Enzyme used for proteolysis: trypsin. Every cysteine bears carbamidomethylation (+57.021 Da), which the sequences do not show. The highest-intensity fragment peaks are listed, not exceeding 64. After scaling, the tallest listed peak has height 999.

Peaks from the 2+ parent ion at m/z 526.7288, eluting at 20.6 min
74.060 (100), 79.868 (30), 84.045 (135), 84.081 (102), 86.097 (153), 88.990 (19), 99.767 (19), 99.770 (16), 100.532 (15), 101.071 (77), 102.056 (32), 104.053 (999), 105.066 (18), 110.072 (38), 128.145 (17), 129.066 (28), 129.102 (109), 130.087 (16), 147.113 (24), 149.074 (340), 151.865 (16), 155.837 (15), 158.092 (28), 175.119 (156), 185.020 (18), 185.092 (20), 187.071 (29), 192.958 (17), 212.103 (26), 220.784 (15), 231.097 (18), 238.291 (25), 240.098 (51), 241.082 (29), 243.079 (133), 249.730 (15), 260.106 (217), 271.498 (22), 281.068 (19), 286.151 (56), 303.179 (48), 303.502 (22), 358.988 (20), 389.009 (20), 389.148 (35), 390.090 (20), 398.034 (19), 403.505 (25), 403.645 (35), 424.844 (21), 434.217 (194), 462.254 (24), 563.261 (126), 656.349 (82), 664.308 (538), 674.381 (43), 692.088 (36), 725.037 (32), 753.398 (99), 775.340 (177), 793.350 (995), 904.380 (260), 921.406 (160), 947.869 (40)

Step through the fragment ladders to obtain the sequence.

A precursor at m/z 526.7288 with charge 2+ means a neutral mass of 1051.443 Da.

Start at 19.018 (water plus a proton) and follow the y series from the C-terminus:
y1 175.119: +156.101 = R
y2 303.179: +128.060 = Q
y3 434.217: +131.038 = M
y4 563.261: +129.044 = E
y5 664.308: +101.047 = T
y6 793.350: +129.042 = E
y7 921.406: +128.056 = Q
How far from the last y ion to MH+? 131.04 = M

The b ladder begins at 1.007 (a proton) and is read from the N-terminus:
b2 260.106: +259.099 = a gap that fits C(+57.02) + V, or M + Q (order open)
b3 389.148: +129.042 = E

We match the spectrum to MQETEMQR, calculated mass 1051.443 Da.

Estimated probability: 0.99
Ion assignments: {"175.119": "y1", "303.179": "y2", "434.217": "y3", "563.261": "y4", "664.308": "y5", "793.350": "y6", "921.406": "y7", "260.106": "b2", "389.148": "b3", "158.092": "y1-NH3", "286.151": "y2-NH3", "775.340": "y6-H2O", "904.380": "y7-NH3", "243.079": "b2-NH3", "231.097": "int. ET", "74.060": "immonium T", "84.045": "immonium E-H2O", "101.071": "immonium Q", "102.056": "immonium E", "104.053": "immonium M"}